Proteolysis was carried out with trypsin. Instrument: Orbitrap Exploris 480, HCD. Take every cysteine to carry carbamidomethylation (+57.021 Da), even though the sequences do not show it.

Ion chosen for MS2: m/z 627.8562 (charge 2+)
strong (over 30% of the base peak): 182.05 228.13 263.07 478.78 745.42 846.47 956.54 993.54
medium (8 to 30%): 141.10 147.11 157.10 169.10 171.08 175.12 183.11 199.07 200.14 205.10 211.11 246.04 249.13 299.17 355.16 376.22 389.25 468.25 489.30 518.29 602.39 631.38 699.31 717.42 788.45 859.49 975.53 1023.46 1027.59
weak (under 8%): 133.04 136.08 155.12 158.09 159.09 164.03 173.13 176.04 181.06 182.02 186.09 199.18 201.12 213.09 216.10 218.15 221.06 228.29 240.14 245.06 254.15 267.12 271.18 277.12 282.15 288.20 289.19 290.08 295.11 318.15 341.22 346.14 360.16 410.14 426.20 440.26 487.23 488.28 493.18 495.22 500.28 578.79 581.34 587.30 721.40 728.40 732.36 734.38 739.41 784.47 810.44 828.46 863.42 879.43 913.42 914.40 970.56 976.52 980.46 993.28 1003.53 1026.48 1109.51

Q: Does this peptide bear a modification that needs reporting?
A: None to report.

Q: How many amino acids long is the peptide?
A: 13 residues long.

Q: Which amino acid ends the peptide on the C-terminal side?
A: Lysine, symbol K.

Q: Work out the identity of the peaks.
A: 147.11: y_1; 200.14: a_2; 201.12: y_2-NH3; 211.11: b_2-NH3; 218.15: y_2; 228.13: b_2; 240.14: internal-APA; 271.18: a_3; 282.15: b_3-NH3; 289.19: y_3; 299.17: b_3; 355.16: internal-PAAD; 376.22: y_4; 468.25: internal-PAADI; 478.78: y_10++; 489.30: y_5; 602.39: y_6; 717.42: y_7; 788.45: y_8; 859.49: y_9; 956.54: y_10

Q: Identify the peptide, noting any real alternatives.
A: LNAPAADIISAAK
Estimated confidence: 99%
Probably co-isolated: DM(+15.99)FTNLETIR, charge 2, m/z 628.30; its peaks: 175.12: y_1; 263.07: b_2; 288.20: y_2; 389.25: y_3; 410.14: b_3; 518.29: y_4; 631.38: y_5; 745.42: y_6; 846.47: y_7; 993.54: y_8